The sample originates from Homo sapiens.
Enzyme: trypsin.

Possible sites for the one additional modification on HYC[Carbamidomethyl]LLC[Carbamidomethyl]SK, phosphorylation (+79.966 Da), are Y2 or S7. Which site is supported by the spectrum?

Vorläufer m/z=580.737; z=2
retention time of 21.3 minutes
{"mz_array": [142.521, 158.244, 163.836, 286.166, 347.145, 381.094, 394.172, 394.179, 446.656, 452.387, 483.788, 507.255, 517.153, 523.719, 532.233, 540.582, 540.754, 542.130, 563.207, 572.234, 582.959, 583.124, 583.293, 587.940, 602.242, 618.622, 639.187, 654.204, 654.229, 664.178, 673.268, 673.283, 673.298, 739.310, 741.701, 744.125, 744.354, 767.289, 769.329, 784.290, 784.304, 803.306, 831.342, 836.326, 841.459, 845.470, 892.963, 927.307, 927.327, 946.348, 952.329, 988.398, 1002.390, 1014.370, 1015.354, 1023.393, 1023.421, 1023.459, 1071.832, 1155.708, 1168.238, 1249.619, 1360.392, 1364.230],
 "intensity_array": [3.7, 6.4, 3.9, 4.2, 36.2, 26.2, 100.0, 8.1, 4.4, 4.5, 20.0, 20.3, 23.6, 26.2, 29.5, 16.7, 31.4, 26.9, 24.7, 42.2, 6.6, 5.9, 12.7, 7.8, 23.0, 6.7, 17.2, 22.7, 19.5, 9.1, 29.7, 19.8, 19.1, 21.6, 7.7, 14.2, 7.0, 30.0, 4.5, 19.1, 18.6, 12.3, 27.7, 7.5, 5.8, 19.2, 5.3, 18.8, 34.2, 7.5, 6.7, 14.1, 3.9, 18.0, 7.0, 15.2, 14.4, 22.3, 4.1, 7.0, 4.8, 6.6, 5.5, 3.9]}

The peptide is HY[Phospho]C[Carbamidomethyl]LLC[Carbamidomethyl]SK, with the modification on Y2. The modification must be on Y2, not on S7, to fit y3 at 394.172, b5 at 767.289 and b6 at 927.327.

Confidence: confident, 99%
Peak identities:
b2	381.09
y3	394.17
y4	507.26
b4	654.20
b5	767.29
b6	927.33
y7	1023.39